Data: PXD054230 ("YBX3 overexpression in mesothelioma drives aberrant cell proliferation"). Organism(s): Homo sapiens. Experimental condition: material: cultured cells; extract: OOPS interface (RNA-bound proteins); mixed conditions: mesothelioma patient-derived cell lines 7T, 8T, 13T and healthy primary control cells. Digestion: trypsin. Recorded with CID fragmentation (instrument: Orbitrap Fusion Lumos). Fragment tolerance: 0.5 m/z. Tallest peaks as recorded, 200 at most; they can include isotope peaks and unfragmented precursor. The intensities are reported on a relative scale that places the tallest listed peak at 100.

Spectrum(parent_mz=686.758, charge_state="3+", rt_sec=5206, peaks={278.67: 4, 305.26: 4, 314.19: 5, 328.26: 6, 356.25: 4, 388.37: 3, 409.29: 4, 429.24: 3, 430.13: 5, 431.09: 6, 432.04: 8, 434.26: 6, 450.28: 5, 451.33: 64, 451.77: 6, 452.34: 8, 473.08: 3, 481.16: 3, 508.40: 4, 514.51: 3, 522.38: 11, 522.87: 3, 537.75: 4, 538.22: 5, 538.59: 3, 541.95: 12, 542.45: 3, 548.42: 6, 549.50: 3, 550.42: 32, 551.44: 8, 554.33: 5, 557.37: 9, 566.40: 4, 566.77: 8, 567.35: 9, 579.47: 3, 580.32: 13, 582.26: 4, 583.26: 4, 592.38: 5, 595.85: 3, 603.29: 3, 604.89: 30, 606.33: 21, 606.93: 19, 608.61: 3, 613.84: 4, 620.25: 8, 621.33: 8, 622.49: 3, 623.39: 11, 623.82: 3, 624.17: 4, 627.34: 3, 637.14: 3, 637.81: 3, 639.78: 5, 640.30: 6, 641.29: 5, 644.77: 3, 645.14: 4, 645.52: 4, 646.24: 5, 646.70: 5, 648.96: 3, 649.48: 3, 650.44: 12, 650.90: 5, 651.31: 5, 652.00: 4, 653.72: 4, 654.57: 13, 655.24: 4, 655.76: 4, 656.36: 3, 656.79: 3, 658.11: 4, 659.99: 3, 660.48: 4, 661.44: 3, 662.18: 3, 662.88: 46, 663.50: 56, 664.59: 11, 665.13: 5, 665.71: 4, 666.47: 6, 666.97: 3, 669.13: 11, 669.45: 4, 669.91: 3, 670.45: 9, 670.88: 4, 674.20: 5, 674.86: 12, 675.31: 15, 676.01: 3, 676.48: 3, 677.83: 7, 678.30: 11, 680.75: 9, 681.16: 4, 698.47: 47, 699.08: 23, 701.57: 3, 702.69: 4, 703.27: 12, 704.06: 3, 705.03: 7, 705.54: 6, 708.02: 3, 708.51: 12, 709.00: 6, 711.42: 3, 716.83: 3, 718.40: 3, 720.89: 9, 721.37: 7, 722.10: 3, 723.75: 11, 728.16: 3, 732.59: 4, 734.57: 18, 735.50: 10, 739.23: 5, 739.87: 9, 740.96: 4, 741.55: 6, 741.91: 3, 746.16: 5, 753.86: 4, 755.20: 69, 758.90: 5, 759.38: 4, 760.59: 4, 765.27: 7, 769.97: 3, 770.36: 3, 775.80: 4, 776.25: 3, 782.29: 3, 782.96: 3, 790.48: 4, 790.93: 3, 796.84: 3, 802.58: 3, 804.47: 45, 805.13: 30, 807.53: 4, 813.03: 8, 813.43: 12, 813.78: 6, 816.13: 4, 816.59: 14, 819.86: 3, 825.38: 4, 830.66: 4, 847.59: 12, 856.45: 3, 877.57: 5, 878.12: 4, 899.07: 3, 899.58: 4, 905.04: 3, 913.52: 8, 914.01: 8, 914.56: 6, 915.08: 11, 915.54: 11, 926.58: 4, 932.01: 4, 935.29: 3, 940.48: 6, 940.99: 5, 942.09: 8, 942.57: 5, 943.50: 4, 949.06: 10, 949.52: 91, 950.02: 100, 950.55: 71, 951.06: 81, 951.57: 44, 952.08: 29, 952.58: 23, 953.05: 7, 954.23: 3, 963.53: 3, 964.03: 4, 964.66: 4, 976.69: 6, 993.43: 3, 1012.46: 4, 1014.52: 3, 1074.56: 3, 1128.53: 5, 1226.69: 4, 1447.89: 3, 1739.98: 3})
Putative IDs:
1. [TMTpro]-ESEK[TMTpro]ELALVK[TMTpro], probability 0.99
Modified residues: a TMTpro tag on the N-terminus, a TMTpro tag on K4 and a TMTpro tag on K10
Theoretical neutral mass: 2057.2554 Da
Cleavages seen: 8 of 9
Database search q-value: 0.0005
Protein match: Cation-dependent mannose-6-phosphate receptor (M6PR, P20645)
Observed mass: 2057.252 Da
Residues whose order the peaks leave open: S2-E3
Annotation:
451.33  y1
550.42  y2
663.50  y3
734.57  y4
847.59  y5
976.69  y6
813.43  y9 2+
650.44  b3
541.95  b4 2+
606.33  b5 2+
662.88  b6 2+
698.47  b7 2+
755.20  b8 2+
804.47  b9 2+
680.75  parent-H2O 3+
551.44  y2 13C
664.59  y3 13C
735.50  y4 13C